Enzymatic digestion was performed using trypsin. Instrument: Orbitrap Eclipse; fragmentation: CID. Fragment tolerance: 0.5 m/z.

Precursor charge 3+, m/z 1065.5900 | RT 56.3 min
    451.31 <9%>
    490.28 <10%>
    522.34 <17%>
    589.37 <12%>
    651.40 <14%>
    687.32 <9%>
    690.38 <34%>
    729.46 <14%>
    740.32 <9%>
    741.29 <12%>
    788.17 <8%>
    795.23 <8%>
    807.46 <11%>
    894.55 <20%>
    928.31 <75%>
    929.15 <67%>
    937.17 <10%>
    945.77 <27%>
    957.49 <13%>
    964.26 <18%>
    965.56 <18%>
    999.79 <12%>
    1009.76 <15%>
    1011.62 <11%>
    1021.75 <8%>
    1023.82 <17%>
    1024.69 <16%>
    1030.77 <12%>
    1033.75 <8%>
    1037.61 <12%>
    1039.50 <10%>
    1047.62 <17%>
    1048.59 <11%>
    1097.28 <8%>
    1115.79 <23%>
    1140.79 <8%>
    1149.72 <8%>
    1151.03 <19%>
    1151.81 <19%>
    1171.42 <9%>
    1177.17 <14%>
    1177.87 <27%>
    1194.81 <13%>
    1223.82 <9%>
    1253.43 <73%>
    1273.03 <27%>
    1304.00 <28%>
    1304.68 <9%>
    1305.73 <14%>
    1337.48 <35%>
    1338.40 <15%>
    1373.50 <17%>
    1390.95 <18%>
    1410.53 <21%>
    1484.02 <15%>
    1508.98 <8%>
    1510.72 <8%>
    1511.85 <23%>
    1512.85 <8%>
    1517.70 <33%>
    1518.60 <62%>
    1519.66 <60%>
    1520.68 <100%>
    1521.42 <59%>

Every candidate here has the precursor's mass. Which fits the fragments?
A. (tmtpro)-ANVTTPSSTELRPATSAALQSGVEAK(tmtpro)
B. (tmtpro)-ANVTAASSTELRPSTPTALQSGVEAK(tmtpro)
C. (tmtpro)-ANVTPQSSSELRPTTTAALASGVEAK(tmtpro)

Choice C, (tmtpro)-ANVTPQSSSELRPTTTAALASGVEAK(tmtpro).

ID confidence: 99%
Annotation: 451.31 = y1, 522.34 = y2, 651.40 = y3, 807.46 = y5, 894.55 = y6, 965.56 = y7, 1149.72 = y9, 945.77 = y16(2+), 1097.28 = y19(2+), 1140.79 = y20(2+), 1253.43 = y22(2+), 1304.00 = y23(2+), 1410.53 = y25(2+), 490.28 = b2, 589.37 = b3, 690.38 = b4, 1305.73 = b10, 788.17 = b12(2+), 1023.82 = b17(2+), 1115.79 = b19(2+), 1151.03 = b20(2+), 1194.81 = b21(2+), 1273.03 = b23(2+), 1337.48 = b24(2+), 1304.68 = y11-17